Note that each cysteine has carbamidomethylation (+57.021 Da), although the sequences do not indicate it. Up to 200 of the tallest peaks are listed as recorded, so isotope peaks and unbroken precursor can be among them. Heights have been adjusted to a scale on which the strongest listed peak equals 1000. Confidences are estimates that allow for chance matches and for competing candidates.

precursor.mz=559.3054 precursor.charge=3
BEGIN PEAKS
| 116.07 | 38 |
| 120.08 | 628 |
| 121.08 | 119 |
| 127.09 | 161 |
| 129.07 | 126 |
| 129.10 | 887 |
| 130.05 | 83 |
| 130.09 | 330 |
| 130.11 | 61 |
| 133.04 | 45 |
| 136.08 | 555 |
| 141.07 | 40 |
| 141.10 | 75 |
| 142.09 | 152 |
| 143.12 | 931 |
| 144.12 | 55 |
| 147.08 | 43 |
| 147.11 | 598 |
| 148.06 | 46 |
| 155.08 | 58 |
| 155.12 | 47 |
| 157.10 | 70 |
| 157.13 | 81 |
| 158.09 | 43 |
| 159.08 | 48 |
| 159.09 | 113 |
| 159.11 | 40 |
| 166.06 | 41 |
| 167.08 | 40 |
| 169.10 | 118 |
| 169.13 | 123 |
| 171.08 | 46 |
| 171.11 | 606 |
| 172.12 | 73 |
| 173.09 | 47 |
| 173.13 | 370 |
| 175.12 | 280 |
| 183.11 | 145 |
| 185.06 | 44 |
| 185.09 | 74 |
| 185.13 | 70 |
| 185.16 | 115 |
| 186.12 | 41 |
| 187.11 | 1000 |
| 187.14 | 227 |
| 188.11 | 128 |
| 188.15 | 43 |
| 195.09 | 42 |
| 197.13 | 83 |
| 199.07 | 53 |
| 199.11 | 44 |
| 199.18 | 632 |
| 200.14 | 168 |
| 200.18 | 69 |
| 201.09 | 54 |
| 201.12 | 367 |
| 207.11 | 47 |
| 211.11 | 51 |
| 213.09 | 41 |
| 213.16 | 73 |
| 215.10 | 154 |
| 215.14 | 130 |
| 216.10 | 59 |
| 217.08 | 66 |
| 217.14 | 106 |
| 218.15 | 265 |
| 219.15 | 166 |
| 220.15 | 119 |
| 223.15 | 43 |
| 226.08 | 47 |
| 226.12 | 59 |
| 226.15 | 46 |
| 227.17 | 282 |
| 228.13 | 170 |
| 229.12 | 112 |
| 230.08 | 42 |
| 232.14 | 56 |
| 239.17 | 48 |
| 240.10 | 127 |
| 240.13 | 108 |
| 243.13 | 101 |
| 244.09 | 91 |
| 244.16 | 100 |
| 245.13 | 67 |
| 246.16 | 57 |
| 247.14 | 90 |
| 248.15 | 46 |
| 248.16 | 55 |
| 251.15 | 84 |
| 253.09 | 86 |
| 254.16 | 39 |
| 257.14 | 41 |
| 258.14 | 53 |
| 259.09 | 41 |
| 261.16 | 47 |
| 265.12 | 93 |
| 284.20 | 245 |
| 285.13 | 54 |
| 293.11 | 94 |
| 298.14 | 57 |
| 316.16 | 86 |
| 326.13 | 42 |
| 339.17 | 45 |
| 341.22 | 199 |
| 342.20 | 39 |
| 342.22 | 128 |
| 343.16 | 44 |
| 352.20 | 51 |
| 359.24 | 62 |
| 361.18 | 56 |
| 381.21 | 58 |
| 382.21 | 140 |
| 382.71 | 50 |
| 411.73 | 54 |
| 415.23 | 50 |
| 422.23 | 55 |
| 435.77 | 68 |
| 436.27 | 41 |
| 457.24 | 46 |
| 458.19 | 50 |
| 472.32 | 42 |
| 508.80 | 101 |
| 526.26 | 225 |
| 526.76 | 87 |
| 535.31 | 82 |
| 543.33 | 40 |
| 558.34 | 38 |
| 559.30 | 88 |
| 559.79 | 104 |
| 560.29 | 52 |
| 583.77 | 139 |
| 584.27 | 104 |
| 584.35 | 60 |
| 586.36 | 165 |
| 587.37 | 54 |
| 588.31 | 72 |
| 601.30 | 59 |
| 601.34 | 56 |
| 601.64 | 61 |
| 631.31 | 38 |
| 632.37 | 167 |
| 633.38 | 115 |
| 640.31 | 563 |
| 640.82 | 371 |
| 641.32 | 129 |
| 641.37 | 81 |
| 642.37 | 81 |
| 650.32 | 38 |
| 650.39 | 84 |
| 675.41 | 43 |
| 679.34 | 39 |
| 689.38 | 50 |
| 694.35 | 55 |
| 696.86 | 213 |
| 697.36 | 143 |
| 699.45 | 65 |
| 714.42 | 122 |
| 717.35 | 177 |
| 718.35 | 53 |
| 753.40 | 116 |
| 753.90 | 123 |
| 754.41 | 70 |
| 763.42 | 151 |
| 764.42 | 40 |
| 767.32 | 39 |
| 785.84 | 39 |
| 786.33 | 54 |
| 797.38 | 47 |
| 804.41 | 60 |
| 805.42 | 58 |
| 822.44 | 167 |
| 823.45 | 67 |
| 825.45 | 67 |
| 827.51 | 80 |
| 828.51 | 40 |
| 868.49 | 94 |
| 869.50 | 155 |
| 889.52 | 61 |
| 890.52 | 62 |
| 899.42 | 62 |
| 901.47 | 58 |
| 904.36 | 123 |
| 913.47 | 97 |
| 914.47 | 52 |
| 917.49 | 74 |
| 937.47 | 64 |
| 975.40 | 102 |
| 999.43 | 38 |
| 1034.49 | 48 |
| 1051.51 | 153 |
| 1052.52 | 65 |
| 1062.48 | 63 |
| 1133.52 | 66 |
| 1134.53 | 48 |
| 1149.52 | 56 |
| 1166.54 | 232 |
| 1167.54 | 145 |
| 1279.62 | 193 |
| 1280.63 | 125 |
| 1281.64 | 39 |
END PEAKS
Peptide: AVLILDNDGDRLYAK [0.99]
Modifications: none; Theoretical neutral mass: 1674.8941 Da; Precursor error: +0.2 ppm; Explained intensity: 39%; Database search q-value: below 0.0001; Precursor neutral mass: 1674.894 Da
Fragment matches: {"147.11": "y1", "218.15": "y2", "381.21": "y3", "650.39": "y5", "822.44": "y7", "411.73": "y7^2", "937.47": "y8", "1051.51": "y9", "526.26": "y9^2", "1166.54": "y10", "583.77": "y10^2", "1279.62": "y11", "640.31": "y11^2", "696.86": "y12^2", "753.40": "y13^2", "171.11": "b2", "284.20": "b3", "129.10": "y1-H2O", "130.09": "y1-NH3", "200.14": "y2-H2O", "201.12": "y2-NH3", "1034.49": "y9-NH3", "1149.52": "y10-NH3", "631.31": "y11-H2O^2", "143.12": "a2", "342.20": "internal ILD", "343.16": "internal LDN", "458.19": "internal LDND", "136.08": "imm Y", "130.11": "y1-H2O iso1", "144.12": "a2 iso1", "172.12": "b2 iso1", "526.76": "y9^2 iso1", "584.27": "y10^2 iso1", "640.82": "y11^2 iso1", "641.32": "y11^2 iso2", "697.36": "y12^2 iso1", "753.90": "y13^2 iso1", "754.41": "y13^2 iso2", "823.45": "y7 iso1", "1052.52": "y9 iso1", "1167.54": "y10 iso1", "1280.63": "y11 iso1", "1281.64": "y11 iso2"}

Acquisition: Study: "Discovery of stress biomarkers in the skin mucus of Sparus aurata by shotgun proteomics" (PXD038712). Sample source (organism): Sparus aurata. The digesting enzyme was trypsin. What were the spectra measured on? Q Exactive.